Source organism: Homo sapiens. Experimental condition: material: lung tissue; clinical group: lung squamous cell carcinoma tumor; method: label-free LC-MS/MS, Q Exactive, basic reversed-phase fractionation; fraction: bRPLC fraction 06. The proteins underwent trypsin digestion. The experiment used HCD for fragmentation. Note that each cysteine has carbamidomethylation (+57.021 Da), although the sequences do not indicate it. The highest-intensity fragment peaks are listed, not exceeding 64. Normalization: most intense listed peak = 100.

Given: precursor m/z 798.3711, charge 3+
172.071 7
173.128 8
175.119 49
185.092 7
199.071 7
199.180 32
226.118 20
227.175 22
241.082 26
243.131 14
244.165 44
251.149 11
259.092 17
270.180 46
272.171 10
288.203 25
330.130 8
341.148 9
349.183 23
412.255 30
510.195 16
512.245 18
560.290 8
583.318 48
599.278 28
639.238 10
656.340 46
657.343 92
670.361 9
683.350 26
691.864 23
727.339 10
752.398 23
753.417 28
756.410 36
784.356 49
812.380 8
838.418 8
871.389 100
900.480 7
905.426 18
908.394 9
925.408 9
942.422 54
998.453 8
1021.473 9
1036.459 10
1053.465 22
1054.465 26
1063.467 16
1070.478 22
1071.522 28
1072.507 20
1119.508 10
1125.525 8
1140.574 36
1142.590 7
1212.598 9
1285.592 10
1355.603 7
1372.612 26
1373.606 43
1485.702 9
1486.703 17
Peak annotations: y1 = 175.119 | y3 = 349.183 | y4 = 512.245 | y5 = 599.278 | y6 = 727.339 | y7 = 784.356 | y8 = 871.389 | y9 = 942.422 | y10 = 1070.478 | y12 = 1285.592 | y13 = 1372.612 | y14 = 1485.702 | b2 = 270.180 | y9-NH3 = 925.408 | y10-NH3 = 1053.465 | y10-NH3 isotope = 1054.465 | y13 isotope = 1373.606
Ranked matches:
  (+43.01)-LLEGEDAHLSSQQASGQSYSSR | confident, 99%
Molecular formula: C97H153N31O40
Monoisotopic mass: 2392.0891 Da
Share of listed intensity explained: 38%
Bonds covered: 13 of 21
Residues the ladder does not order: L1-L2, E3-H8, S11-Q12